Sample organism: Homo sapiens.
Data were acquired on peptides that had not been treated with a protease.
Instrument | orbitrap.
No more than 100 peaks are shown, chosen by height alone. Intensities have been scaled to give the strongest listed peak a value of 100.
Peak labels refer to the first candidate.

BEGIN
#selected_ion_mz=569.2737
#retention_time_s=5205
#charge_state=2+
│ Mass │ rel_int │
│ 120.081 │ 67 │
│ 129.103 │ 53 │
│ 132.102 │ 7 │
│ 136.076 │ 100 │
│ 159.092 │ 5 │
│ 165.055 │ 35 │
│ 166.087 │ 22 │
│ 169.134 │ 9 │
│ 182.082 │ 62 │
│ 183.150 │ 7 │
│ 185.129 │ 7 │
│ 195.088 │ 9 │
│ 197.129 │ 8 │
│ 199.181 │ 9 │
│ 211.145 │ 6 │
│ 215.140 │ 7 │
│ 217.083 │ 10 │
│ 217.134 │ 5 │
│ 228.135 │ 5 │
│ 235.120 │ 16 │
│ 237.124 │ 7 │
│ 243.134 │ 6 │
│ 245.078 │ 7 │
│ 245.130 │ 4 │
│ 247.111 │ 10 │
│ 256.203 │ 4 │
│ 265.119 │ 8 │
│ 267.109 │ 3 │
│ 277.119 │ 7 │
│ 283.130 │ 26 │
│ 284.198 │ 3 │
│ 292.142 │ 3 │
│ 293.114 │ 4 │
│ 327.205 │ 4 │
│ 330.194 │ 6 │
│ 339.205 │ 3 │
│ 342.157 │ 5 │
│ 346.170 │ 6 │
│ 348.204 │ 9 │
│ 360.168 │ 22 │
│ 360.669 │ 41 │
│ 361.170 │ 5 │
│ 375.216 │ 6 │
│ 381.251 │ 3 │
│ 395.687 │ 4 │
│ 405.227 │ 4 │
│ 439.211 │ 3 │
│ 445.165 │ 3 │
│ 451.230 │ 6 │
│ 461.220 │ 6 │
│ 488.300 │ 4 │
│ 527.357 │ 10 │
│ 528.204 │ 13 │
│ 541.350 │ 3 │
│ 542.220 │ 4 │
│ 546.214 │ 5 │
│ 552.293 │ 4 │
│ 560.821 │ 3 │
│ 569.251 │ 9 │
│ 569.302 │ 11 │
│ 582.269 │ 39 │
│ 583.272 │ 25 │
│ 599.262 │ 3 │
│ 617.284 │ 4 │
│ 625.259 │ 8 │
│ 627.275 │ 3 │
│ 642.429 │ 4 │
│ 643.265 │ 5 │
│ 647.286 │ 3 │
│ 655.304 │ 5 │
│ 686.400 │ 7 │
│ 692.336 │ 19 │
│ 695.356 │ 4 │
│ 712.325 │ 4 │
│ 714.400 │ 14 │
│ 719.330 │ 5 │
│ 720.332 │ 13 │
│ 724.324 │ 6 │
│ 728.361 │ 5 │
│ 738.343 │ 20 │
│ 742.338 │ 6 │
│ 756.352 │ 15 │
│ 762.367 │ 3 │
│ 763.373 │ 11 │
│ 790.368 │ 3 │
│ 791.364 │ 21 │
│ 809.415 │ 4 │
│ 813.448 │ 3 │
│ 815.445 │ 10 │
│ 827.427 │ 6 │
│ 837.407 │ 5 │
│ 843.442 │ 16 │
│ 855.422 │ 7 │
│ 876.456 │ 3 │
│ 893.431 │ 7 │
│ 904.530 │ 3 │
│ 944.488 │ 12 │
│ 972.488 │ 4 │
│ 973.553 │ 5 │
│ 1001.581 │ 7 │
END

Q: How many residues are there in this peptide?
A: 10 residues.

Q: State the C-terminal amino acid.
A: It is tyrosine (Y).

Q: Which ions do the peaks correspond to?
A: 136.076 immonium Y; 120.081 immonium F; 182.082 y1; 283.130 y2; 738.343 b7-H2O; 756.352 b7; 348.204 b3; 265.119 y2-H2O; 855.422 b8; 183.150 a2; 827.427 a8; 211.145 b2; 330.194 b3-H2O; 655.304 b6; 837.407 b8-H2O; 728.361 a7; 342.157 int HGF; 643.265 int PHGFCT; 405.227 b4; 542.220 int PHGFC; 552.293 b5; 445.165 int HGFC; 439.211 int PHGF; 292.142 int PHG

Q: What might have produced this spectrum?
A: LPHGFCTVTY, probability 99%

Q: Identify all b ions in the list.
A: b2, b3, b4, b5, b6, b7 and b8.

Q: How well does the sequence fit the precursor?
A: +0.3 ppm, based on a calculated m/z of 569.2735.